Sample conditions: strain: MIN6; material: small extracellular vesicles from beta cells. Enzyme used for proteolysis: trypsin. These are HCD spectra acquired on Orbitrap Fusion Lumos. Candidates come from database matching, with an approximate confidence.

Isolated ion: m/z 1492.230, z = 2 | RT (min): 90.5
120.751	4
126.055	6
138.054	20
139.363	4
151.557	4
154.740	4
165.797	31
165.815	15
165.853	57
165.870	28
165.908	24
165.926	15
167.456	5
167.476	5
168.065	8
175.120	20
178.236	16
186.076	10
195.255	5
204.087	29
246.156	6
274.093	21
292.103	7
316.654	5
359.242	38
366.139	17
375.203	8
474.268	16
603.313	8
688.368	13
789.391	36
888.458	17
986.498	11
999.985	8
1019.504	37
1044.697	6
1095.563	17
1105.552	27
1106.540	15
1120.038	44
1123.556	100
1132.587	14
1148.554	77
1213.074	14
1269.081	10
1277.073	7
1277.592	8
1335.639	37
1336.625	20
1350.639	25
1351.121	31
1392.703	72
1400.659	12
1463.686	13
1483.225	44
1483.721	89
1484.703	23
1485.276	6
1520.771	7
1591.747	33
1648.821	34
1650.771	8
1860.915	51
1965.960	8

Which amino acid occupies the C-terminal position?
R = arginine.

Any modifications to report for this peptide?
No, nothing to report.

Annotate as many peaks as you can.
y1+ 175.120, y2+ 246.156, y3+ 359.242, int. VFQ 375.203, y4+ 474.268, y5+ 603.313, b6+ 688.368, y6+ 789.391, y7+ 888.458, b10+ 986.498, y8+ 1019.504, a11+ 1095.563, b11-H2O+ 1105.552, b11-NH3+ 1106.540, y19++ 1120.038, b11+ 1123.556, y9+ 1132.587, y20++ 1148.554, y21++ 1213.074, b13+ 1335.639, y23++ 1350.639, y11+ 1392.703, b14+ 1463.686, prec-H2O++ 1483.225, prec-NH3++ 1483.721, y12+ 1520.771, b15+ 1591.747, y13+ 1648.821, y15+ 1860.915

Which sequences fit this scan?
AIVFQEGPGSHPDQQPYIMVWEDLAR (very high)